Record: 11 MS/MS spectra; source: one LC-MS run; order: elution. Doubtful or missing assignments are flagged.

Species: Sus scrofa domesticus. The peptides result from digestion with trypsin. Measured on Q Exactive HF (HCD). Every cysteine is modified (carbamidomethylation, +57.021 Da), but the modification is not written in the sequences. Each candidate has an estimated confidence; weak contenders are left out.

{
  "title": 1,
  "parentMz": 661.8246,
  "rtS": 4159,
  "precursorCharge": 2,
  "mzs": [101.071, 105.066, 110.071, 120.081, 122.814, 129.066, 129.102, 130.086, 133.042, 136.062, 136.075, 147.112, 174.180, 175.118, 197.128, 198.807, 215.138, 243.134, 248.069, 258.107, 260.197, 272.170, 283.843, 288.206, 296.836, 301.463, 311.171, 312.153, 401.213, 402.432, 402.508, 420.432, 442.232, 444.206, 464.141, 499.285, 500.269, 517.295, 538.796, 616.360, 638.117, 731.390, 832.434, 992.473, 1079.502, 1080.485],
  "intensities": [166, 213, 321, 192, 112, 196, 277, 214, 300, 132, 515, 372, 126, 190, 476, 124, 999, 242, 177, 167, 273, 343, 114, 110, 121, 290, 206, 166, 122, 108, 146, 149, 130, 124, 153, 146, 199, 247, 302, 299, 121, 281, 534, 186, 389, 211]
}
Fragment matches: [(147.112, "y1+ +K"), (260.197, "y2+ +L"), (517.295, "y4+ +QE"), (616.360, "y5+ +V"), (731.390, "y6+ +D"), (832.434, "y7+ +T"), (992.473, "y8+ +C"), (1079.502, "y9+ +S"), (243.134, "b2+ +EL"), (129.102, "y1-H2O+"), (130.086, "y1-NH3+"), (499.285, "y4-H2O+"), (500.269, "y4-NH3+"), (312.153, "b3-H2O+"), (215.138, "a2+"), (248.069, "int. SC"), (258.107, "int. QE"), (444.206, "int. TDVQ"), (464.141, "int. SCTD"), (101.071, "immonium Q"), (133.042, "immonium C(cam)")]
First choice: ELSCTDVQELK at M+1, probable, 90%

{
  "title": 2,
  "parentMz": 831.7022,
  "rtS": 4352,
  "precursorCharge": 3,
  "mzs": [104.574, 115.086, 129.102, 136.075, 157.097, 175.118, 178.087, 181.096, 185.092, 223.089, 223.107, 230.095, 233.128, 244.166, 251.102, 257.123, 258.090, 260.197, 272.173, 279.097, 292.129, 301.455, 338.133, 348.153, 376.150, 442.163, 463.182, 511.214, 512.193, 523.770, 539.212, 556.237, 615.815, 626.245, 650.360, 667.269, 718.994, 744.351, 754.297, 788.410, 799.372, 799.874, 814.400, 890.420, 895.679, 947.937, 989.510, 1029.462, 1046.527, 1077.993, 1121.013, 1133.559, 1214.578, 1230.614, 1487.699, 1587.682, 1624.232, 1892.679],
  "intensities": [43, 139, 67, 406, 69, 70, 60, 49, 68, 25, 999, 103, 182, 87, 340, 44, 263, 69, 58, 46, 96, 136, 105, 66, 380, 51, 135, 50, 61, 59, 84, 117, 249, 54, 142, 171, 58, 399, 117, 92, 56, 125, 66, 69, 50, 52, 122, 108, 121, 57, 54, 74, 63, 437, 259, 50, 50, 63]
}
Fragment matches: [(244.166, "y2+ +PK"), (650.360, "y5+ +SYR"), (989.510, "y8+ +PNQ"), (1046.527, "y9+ +G"), (523.770, "y9++"), (1133.559, "y10+ +S"), (1230.614, "y11+ +P"), (615.815, "y11++"), (1487.699, "y13+ +PC"), (744.351, "y13++"), (890.420, "y15++ +YQ(+0.98)"), (947.937, "y16++ +D"), (1029.462, "y17++ +Y"), (1077.993, "y18++ +P"), (251.102, "b2+ +SY"), (338.133, "b3+ +S"), (129.102, "y1-H2O+"), (799.874, "y14-H2O++"), (223.107, "a2+"), (157.097, "int. SP-CO"), (185.092, "int. SP"), (230.095, "int. PC-CO"), (258.090, "int. PC"), (279.097, "int. YD"), (348.153, "int. YSP"), (376.150, "int. PYD"), (463.182, "int. SPYD"), (511.214, "int. YSPY"), (539.212, "int. PYDY"), (136.075, "immonium Y")]
First choice: SYSPYDYQ(+0.98)PCPSGPNQSYRPK at M+1, favoured, 65% or SYSPYDYQPCPSGPNQSYRPK at M+2, outside chance, 25%
A deamidated peptide is hard to tell from a heavier isotope of the unmodified one.

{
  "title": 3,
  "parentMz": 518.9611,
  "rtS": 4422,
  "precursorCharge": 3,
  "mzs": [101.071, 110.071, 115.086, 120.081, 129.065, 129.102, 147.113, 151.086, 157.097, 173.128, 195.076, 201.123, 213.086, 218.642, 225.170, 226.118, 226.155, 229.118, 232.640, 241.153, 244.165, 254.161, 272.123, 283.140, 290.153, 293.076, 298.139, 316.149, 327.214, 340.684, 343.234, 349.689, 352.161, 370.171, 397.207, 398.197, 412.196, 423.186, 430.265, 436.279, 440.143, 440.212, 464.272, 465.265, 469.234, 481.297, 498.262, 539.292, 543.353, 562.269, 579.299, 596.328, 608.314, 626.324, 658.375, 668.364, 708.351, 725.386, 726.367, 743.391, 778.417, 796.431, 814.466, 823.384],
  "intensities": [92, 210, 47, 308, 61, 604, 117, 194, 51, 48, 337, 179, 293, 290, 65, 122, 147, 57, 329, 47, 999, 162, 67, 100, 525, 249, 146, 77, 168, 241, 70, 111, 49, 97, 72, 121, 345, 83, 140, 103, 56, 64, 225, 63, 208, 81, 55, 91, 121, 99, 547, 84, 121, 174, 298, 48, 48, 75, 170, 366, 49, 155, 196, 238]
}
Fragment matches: [(147.113, "y1+ +K"), (244.165, "y2+ +P"), (343.234, "y3+ +V"), (430.265, "y4+ +S"), (543.353, "y5+ +I"), (658.375, "y6+ +D"), (814.466, "y8+ +GV"), (129.065, "b2+ +GA"), (539.292, "b6+"), (626.324, "b7+ +S"), (796.431, "b9+ +LG"), (129.102, "y1-H2O+"), (226.155, "y2-H2O+"), (120.081, "b3-H2O++"), (608.314, "b7-H2O+"), (778.417, "b9-H2O+"), (101.071, "a2+"), (272.123, "int. GVD"), (283.140, "int. PQG"), (298.139, "int. DIS-H2O"), (316.149, "int. DIS"), (370.171, "int. PQGS")]
First choice: GAKPQGSLGVDISVPK at M+2, secure, 99%

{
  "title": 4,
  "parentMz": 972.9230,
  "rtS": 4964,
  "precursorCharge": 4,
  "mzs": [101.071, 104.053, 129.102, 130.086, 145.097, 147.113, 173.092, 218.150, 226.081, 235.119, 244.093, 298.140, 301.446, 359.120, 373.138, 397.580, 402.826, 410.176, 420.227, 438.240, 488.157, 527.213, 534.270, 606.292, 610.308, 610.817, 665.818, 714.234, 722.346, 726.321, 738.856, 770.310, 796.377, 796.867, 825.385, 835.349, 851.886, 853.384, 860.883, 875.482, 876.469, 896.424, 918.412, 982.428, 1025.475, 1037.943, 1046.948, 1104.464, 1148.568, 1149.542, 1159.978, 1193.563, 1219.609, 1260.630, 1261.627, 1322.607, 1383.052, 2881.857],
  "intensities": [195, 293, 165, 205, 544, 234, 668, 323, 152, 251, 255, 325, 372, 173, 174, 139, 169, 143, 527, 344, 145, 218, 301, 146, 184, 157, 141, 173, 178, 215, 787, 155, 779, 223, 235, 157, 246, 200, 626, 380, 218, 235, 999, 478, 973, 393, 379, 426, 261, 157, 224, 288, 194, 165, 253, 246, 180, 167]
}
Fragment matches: [(147.113, "y1+ +K"), (218.150, "y2+ +A"), (420.227, "y4+ +AM"), (606.292, "y6+ +AD"), (875.482, "y8+ +LR"), (438.240, "y8++"), (1148.568, "y11+ +SAD"), (1219.609, "y12+ +A"), (610.308, "y12++"), (738.856, "y15++ +GAE"), (796.377, "y16++ +N(+0.98)"), (860.883, "y17++ +E"), (918.412, "y18++ +D"), (982.428, "y19++ +Q"), (1046.948, "y20++ +E"), (1104.464, "y21++ +D"), (1383.052, "y26++"), (173.092, "b2+ +TA"), (726.321, "b7+"), (825.385, "b8+ +V"), (896.424, "b9+ +A"), (1025.475, "b10+ +E"), (1193.563, "b12+ +PA"), (1322.607, "b13+ +E"), (129.102, "y1-H2O+"), (130.086, "y1-NH3+"), (665.818, "y13-H2O++"), (851.886, "y17-H2O++"), (1037.943, "y20-H2O++"), (1159.978, "y22-NH3++"), (145.097, "a2+"), (226.081, "int. EN-H2O"), (235.119, "int. PH"), (244.093, "int. EN"), (298.140, "int. AEP"), (359.120, "int. END"), (534.270, "int. PHVAE"), (101.071, "immonium Q"), (104.053, "immonium M")]
First choice: TAMSTPHVAEPAENDQDEQDEN(+0.98)GAEASADLRADAMAK at M+2, probable, 90%

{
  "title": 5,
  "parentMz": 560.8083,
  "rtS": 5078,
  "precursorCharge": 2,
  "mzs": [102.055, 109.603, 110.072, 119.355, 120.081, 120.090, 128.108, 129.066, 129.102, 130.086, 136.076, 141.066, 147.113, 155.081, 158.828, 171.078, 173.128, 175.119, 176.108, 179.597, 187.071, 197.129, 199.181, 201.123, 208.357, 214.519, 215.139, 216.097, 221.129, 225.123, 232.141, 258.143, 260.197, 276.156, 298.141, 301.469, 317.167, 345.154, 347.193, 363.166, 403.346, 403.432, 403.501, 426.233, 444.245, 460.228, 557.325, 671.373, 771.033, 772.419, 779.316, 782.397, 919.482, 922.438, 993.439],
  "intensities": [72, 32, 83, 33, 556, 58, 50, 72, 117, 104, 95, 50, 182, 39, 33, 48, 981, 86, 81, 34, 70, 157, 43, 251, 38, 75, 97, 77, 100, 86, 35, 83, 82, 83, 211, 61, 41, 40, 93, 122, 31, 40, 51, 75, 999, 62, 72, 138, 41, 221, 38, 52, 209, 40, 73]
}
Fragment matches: [(147.113, "y1+ +K"), (276.156, "y2+ +E"), (347.193, "y3+ +A"), (444.245, "y4+ +P"), (557.325, "y5+ +I"), (671.373, "y6+ +N"), (772.419, "y7+ +T"), (919.482, "y8+ +F"), (201.123, "b2+ +SL"), (129.102, "y1-H2O+"), (130.086, "y1-NH3+"), (258.143, "y2-H2O+"), (426.233, "y4-H2O+"), (173.128, "a2+"), (216.097, "int. TN"), (298.141, "int. PAE"), (345.154, "int. FTN-H2O"), (363.166, "int. FTN"), (102.055, "immonium E"), (120.081, "immonium F")]
First choice: SLFTNIPAEK at M+1, secure, 99%

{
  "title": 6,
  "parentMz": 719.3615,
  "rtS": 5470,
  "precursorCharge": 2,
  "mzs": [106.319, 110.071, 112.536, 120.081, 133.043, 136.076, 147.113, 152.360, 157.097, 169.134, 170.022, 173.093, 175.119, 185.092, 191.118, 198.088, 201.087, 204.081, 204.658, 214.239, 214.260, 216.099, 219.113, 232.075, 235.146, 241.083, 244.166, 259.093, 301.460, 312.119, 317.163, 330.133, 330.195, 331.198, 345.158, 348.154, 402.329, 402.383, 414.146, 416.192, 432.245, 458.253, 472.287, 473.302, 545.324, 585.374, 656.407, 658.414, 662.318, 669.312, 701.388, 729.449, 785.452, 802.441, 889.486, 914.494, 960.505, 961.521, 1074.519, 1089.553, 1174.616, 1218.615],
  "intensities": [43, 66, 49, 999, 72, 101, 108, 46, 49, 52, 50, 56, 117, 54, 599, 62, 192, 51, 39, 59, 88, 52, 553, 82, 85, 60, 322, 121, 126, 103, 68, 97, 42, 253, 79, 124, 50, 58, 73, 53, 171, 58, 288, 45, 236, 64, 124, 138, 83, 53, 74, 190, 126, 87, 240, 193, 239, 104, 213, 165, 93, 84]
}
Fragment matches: [(147.113, "y1+ +K"), (244.166, "y2+ +P"), (331.198, "y3+ +S"), (432.245, "y4+ +T"), (545.324, "y5+ +L"), (658.414, "y6+ +I"), (729.449, "y7+ +A"), (889.486, "y8+ +C"), (1089.553, "y10+ +EA"), (1218.615, "y11+ +E"), (219.113, "b2+ +FA"), (348.154, "b3+ +E"), (191.118, "a2+"), (157.097, "int. SP-CO"), (173.093, "int. AE-CO"), (185.092, "int. SP"), (201.087, "int. AE"), (204.081, "int. AC-CO"), (232.075, "int. AC"), (241.083, "int. EE-H2O"), (259.093, "int. EE"), (345.158, "int. CAI"), (120.081, "immonium F"), (133.043, "immonium C(cam)")]
First choice: FAEEACAILTSPK at M+1, secure, 99%

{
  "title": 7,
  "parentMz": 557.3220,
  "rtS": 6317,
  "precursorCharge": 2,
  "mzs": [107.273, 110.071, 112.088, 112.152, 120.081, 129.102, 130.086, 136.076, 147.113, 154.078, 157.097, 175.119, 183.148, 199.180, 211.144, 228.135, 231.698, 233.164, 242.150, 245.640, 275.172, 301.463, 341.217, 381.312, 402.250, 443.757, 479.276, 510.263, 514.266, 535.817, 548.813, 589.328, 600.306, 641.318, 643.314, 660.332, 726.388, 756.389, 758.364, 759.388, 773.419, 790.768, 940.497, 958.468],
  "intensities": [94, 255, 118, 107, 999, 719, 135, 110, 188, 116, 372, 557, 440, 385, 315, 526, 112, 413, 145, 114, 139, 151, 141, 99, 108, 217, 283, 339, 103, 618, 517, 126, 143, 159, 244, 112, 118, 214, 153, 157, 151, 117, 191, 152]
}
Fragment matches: [(175.119, "y1+ +R"), (402.250, "y3+ +AR"), (660.332, "y5+ +EE"), (773.419, "y6+ +L"), (443.757, "y7++ +L"), (479.276, "y8++ +A"), (157.097, "b1+ +(+43.01)-I"), (228.135, "b2+ +A"), (341.217, "b3+ +L"), (514.266, "y4-NH3+"), (643.314, "y5-NH3+"), (756.389, "y6-NH3+"), (129.102, "a1+"), (548.813, "p-NH3++"), (112.088, "immonium R-NH3")]
First choice: (+43.01)-IALLEEARR, probable, 90%

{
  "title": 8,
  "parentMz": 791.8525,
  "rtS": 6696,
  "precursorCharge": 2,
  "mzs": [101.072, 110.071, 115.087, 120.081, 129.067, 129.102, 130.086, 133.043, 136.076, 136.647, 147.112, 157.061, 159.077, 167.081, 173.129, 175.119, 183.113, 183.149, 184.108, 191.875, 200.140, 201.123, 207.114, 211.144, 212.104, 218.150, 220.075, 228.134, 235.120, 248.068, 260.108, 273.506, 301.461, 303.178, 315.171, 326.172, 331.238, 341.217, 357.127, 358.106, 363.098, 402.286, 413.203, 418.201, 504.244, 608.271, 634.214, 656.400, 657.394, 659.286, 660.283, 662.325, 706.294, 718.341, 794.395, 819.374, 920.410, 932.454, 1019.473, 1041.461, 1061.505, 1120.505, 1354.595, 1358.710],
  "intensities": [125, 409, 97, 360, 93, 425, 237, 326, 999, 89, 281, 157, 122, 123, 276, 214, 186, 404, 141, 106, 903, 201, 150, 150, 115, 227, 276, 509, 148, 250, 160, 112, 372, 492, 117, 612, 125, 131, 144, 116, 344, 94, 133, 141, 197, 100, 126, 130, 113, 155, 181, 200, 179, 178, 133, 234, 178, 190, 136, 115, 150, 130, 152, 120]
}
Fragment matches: [(175.119, "y1+ +R"), (303.178, "y3+ +GA"), (418.201, "y4+ +N(+0.98)"), (706.294, "y6+ +CQ"), (819.374, "y7+ +L"), (932.454, "y8+ +L"), (1061.505, "y9+ +E"), (260.108, "b2+ +QM"), (357.127, "b3-H2O+"), (358.106, "b3-NH3+"), (634.214, "b5-NH3+"), (101.072, "a1+"), (120.081, "immonium F"), (133.043, "immonium C(cam)")]
First choice: QMDFELLCQN(+0.98)GAR, secure, 99%

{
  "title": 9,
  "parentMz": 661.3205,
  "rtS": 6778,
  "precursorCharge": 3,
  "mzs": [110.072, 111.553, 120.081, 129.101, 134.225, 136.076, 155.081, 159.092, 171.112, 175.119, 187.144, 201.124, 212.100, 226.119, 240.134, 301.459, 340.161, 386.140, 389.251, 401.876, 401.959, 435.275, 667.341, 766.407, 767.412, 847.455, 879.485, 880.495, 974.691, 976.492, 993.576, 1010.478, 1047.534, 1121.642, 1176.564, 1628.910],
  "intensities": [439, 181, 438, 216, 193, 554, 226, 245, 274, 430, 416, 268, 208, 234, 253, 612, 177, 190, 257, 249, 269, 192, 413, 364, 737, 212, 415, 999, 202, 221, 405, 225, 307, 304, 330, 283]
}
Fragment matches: [(175.119, "y1+ +R"), (435.275, "y3+ +FL"), (847.455, "y6+ +FQH"), (976.492, "y7+ +E"), (1047.534, "y8+ +A"), (1176.564, "y9+ +E"), (240.134, "b3-H2O+"), (110.072, "immonium H"), (120.081, "immonium F"), (136.076, "immonium Y")]
First choice: GTVGEPTYEAEFQHFLR at M+1, probable, 90%

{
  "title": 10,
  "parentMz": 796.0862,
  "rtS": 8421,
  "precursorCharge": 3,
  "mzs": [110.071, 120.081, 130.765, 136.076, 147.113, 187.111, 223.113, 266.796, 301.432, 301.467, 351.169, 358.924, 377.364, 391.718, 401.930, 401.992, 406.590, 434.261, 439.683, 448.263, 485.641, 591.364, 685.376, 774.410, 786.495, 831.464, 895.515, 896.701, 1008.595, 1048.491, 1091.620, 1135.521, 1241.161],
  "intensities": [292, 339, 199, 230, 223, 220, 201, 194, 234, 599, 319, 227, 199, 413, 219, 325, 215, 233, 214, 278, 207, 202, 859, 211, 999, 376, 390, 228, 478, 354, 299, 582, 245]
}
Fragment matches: [(1048.491, "y8+"), (1135.521, "y9+ +S"), (685.376, "b6+"), (391.718, "b7++ +P"), (895.515, "b8+ +L"), (448.263, "b8++"), (1008.595, "b9+ +I"), (120.081, "immonium F")]
First choice: RPAFVNPLILESPEEEELFR at M+1, probable, 90%

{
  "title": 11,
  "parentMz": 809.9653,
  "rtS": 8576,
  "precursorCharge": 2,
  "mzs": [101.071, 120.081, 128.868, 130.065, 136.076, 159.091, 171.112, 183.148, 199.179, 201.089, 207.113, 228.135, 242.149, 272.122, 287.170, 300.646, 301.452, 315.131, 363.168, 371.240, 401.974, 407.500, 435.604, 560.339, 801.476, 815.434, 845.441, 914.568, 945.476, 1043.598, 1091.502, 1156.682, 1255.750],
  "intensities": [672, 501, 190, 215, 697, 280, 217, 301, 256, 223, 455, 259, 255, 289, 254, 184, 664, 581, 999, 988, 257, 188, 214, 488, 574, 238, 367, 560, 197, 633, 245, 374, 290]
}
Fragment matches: [(560.339, "y5+"), (801.476, "y7+ +LQ"), (914.568, "y8+ +L"), (1043.598, "y9+ +E"), (1156.682, "y10+ +L"), (1255.750, "y11+ +V"), (363.168, "b3+ +YAQ"), (207.113, "a2+"), (101.071, "immonium Q"), (136.076, "immonium Y")]
First choice: YAQVLELLQTQLAK at M+1, probable, 90%